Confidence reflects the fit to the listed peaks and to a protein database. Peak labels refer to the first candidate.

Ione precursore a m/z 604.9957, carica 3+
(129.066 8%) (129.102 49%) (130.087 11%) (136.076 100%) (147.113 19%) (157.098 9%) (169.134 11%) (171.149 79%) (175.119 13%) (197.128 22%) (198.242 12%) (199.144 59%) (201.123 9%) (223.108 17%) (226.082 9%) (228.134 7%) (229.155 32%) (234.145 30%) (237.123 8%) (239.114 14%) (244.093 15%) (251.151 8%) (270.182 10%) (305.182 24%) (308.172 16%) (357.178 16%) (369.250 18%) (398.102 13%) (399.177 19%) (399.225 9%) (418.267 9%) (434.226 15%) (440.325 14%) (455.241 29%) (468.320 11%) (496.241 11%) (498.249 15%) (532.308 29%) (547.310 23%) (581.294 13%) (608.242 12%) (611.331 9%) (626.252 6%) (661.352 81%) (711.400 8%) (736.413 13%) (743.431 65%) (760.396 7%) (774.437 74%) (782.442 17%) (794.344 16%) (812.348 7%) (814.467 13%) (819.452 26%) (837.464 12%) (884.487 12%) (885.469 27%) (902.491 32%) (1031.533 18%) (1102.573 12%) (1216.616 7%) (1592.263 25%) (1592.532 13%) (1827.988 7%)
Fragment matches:
129.10,y(1)-H2O
130.09,y(1)-NH3
147.11,y(1)
157.10,int GV
171.15,a(2)
199.14,b(2)
201.12,y(4)-NH3(2+)
226.08,int EN-H2O
228.13,int NL
234.15,y(2)
244.09,int EN
270.18,int VLG
305.18,y(3)
357.18,int LEN
369.25,b(4)
399.23,int LGVE
418.27,y(4)
440.33,a(5)
468.32,b(5)
532.31,y(5)
661.35,y(6)
711.40,b(7)
774.44,y(7)
782.44,b(8)
884.49,y(8)-H2O
885.47,y(8)-NH3
902.49,y(8)
1031.53,y(9)
1102.57,y(10)
1216.62,y(11)
Proposed sequence: VVLGVENAEQLENLASK
Posterior probability: 99%
Modified residues: none
Molecular formula: C78H133N21O28
Calculated monoisotopic mass: 1811.9629 Da
Precursor mass error: +1.3 ppm
Intensity explained: 53%
Bond coverage: 14 of 16
Source protein: peptidyl-tRNA hydrolase (Q15ET0)
Residues: 58-74
Neutral mass: 1811.965 Da

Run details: The biological source of the sample is Schistosoma mansoni. Sample conditions: material: esophageal fragment; time: adult, 45 days after mouse infection. The protein sample was treated with trypsin for digestion.